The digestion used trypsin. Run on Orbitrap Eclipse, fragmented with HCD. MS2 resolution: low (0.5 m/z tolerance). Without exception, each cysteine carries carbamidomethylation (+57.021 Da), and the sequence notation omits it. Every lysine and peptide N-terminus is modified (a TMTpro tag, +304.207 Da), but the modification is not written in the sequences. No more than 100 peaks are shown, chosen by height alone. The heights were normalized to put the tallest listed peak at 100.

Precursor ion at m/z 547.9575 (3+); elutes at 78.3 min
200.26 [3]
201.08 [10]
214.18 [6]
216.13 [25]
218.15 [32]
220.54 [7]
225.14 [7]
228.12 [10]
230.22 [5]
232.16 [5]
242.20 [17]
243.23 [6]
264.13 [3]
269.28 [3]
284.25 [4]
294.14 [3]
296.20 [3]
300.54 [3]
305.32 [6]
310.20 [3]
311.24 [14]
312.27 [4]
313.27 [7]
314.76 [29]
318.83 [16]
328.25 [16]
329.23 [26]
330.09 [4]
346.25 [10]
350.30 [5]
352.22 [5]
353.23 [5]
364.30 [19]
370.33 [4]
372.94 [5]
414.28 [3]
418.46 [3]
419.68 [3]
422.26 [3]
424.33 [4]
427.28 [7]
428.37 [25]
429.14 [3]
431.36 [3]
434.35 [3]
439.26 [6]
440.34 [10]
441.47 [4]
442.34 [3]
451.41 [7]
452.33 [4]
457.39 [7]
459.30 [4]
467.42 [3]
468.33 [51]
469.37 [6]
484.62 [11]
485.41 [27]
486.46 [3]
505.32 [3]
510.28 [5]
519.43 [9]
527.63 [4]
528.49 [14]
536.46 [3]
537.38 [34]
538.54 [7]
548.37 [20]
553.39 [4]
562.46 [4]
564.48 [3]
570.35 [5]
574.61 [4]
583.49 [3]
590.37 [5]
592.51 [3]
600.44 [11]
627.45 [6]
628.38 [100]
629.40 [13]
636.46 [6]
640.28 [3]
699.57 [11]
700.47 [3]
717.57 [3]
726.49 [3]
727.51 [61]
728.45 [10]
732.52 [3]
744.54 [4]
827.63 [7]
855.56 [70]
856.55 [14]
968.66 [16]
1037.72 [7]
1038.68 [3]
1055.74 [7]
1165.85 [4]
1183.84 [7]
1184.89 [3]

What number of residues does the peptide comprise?
A total of 11 residues.

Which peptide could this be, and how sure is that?
YCVQLSQIQAQ
Probability: 99%
Alternative assignments: n/a

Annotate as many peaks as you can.
* 218.15 = y2
* 346.25 = y3
* 459.30 = y4
* 468.33 = b1
* 628.38 = b2
* 314.76 = b2(2+)
* 727.51 = b3
* 364.30 = b3(2+)
* 855.56 = b4
* 428.37 = b4(2+)
* 968.66 = b5
* 1055.74 = b6
* 528.49 = b6(2+)
* 1183.84 = b7
* 201.08 = y2-NH3
* 328.25 = y3-H2O
* 329.23 = y3-NH3
* 519.43 = b6-H2O(2+)
* 440.34 = a1
* 600.44 = a2
* 469.37 = b1 iso1
* 629.40 = b2 iso1
* 728.45 = b3 iso1
* 856.55 = b4 iso1
* 1184.89 = b7 iso1

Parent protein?
Keratin, type I cytoskeletal 10 (KRT10, P13645), residues 400 to 410.